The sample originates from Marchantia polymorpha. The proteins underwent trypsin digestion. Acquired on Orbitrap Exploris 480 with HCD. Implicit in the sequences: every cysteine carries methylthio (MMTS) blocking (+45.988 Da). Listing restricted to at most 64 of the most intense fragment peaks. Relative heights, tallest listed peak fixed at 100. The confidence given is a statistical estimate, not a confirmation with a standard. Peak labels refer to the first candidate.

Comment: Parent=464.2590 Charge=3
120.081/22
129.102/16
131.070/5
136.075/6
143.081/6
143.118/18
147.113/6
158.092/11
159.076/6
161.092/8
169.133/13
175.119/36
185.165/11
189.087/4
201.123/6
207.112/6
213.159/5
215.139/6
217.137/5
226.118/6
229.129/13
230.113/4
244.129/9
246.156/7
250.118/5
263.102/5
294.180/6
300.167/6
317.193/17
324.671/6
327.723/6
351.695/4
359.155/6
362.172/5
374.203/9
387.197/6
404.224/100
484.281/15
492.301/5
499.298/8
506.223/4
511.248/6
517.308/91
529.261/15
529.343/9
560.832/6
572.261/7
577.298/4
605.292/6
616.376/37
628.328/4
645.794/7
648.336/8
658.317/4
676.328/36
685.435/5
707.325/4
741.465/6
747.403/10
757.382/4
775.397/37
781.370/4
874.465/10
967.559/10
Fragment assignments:
- 404.224: y4
- 517.308: y5
- 616.376: y6
- 775.397: b7
- 175.119: y1
- 676.328: b6
- 120.081: Imm-F
- 143.118: a2
- 317.193: y3
- 529.261: b5
- 229.129: y2-NH3
- 158.092: y1-NH3
- 185.165: int. VL-CO
- 747.403: a7
- 874.465: b8
- 244.129: int. DK
- 499.298: y5-H2O
- 648.336: a6
- 246.156: y2
- 159.076: int. SA
- 387.197: y4-NH3
- 300.167: y3-NH3
- 143.081: int. AA
- 511.248: b5-H2O
- 201.123: int. LS
- 359.155: int. DKD
- 263.102: int. DF
- 213.159: int. VL
- 362.172: int. DFV
- 506.223: int. DKDF
- 658.317: b6-H2O
- 757.382: b7-H2O
- 230.113: int. SAA
Best hit: GIDKDFVVLSAAR
Confidence: very high
Modified residues: none
Cleavages seen: 8 of 12
Order not shown by the fragments: G1-D5